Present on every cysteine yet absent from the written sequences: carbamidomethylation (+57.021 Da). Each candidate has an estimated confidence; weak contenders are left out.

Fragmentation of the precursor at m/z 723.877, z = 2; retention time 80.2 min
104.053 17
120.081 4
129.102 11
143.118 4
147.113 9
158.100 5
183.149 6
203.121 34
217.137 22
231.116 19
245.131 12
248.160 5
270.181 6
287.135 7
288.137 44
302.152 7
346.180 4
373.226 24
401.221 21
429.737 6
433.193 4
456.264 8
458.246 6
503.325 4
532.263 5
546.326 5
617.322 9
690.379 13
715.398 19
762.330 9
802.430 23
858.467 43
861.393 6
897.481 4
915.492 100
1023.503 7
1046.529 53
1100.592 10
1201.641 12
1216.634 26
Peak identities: 147.113 y1 +K, 248.160 y2 +T, 546.326 y5 +GQL, 690.379 y7 +GS, 858.467 y9 +PA, 429.737 y9 2+, 915.492 y10 +G, 458.246 y10 2+, 1046.529 y11 +M, 1216.634 y13 +GL, 231.116 b2 +MV, 288.137 b3 +G, 401.221 b4 +L, 532.263 b5 +M, 129.102 y1-H2O, 897.481 y10-H2O, 203.121 a2, 373.226 a4, 270.181 internal VGL, 302.152 internal GLM, 104.053 imm. M
Candidate: MVGLMGPAGSGQLTK (high, 99%)
PTMs: none; Molecular formula: C61H107N17O19S2; Theoretical neutral mass: 1445.7371 Da; Cleavages seen: 9 of 14; Residues whose order the peaks leave open: M1-V2, P7-A8, G9-S10, G11-L13
Further peaks fit a co-eluting peptide: MLTGQLSPDSGIVK/2 at m/z 723.39, with 245.131 b2, 346.180 b3, 715.398 y7, 802.430 y8, 1100.592 y11, 1201.641 y12

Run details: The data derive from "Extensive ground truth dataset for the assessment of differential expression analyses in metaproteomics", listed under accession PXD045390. The protein sample was treated with trypsin for digestion. Acquisition: HCD on Orbitrap Exploris 480.